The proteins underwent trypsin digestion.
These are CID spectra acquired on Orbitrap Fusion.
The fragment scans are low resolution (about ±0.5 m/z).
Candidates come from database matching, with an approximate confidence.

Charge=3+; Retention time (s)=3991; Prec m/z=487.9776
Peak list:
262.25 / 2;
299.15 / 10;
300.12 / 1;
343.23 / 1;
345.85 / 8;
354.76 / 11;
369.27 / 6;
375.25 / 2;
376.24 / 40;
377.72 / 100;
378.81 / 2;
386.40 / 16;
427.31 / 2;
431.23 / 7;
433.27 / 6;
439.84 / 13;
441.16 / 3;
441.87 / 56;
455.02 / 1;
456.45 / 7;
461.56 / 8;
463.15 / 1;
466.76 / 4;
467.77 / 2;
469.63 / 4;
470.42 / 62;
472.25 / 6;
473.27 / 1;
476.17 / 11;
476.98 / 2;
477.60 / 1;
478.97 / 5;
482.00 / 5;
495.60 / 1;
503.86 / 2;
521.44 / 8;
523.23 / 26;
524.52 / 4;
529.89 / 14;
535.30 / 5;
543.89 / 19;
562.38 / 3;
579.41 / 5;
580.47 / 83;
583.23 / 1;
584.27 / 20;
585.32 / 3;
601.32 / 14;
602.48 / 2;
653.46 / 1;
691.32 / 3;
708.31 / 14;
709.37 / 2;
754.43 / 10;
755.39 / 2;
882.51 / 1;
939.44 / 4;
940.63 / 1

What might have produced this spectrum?
[TMT6plex]-ILQK[Acetyl]QGFK[TMT6plex]
Match confidence: very high, 99%

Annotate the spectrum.
m/z 262.25: y(2)²⁺
m/z 354.76: y(4)²⁺
m/z 376.24: y(1)
m/z 377.72: b(4)²⁺
m/z 439.84: y(5)²⁺
m/z 441.87: b(5)²⁺
m/z 456.45: b(2)
m/z 470.42: b(6)²⁺
m/z 523.23: y(2)
m/z 543.89: b(7)²⁺
m/z 562.38: y(3)-H2O
m/z 580.47: y(3)
m/z 584.27: b(3)
m/z 585.32: b(3) M+1
m/z 708.31: y(4)
m/z 709.37: y(4) M+1
m/z 754.43: b(4)
m/z 755.39: b(4) M+1
m/z 882.51: b(5)
m/z 939.44: b(6)
m/z 940.63: b(6) M+1